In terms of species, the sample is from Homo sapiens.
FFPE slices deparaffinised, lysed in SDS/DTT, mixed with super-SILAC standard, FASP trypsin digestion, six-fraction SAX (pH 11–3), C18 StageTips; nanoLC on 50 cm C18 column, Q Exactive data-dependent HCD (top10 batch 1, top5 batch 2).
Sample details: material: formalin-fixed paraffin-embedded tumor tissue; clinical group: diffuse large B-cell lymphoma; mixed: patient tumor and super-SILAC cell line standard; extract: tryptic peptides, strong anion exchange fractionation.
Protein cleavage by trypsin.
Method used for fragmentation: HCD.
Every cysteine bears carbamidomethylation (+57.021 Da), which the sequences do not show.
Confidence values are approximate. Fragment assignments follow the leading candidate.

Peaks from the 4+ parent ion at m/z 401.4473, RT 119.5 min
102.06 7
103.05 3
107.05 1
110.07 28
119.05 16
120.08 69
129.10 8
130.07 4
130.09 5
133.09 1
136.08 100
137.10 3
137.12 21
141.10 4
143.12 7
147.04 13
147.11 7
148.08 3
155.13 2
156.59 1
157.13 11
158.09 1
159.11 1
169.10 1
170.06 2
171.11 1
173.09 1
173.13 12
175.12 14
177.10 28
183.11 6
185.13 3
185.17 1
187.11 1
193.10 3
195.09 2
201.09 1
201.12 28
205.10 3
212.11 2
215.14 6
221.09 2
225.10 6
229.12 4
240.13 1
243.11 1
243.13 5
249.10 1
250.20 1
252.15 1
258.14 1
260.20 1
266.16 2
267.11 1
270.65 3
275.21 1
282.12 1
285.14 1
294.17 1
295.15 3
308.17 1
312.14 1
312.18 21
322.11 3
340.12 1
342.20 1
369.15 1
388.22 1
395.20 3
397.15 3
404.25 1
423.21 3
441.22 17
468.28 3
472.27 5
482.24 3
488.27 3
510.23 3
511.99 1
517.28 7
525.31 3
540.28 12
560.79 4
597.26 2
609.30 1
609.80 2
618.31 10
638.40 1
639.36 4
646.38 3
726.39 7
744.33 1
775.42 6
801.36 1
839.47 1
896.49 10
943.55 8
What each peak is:
ion	m/z
y1	175.12
y2	312.18
y2^2	156.59
y3	441.22
y4^2	270.65
y5	639.36
y6	726.39
y7	839.47
y8	896.49
y9^2	517.28
y10^2	560.79
y11^2	618.31
b2	221.09
y1-NH3	158.09
y2-H2O	294.17
y2-NH3	295.15
y3-H2O	423.21
y3-H2O^2	212.11
y11-H2O^2	609.30
y11-NH3^2	609.80
a2	193.10
int GL-CO	143.12
int SV-CO	159.11
int SV-H2O	169.10
int GL	171.11
int LS-CO	173.13
int GF-CO	177.10
int LS-H2O	183.11
int SV	187.11
int HG	195.09
int LS	201.12
int GF	205.10
int SH	225.10
int VE	229.12
int GLS-H2O	240.13
int EH-H2O	249.10
int GLS	258.14
int EH	267.11
int SHG	282.12
int HGL	308.17
int N(+0.98)SH-H2O	322.11
int N(+0.98)SH	340.12
int SHGL	395.20
int N(+0.98)SHG	397.15
imm. E	102.06
imm. H	110.07
imm. F	120.08
imm. Y	136.08
Best hit: YGFN(+0.98)SHGLSVVEHR
How sure: near certain
Alternatives: none found
PTMs: deamidation on N4 | Chemical formula: C71H103N21O22 | Theoretical neutral mass: 1601.7587 Da | Precursor mass error: +0.9 ppm | Explained intensity: 69% | Bond coverage: 12 of 13 | Protein: Dihydroorotate dehydrogenase (quinone), mitochondrial (DHODH, Q02127) | Residues: 146-159 | Taxon: Homo sapiens | Measured neutral mass: 1601.760 Da | Stretches of unproven order: Y1-G2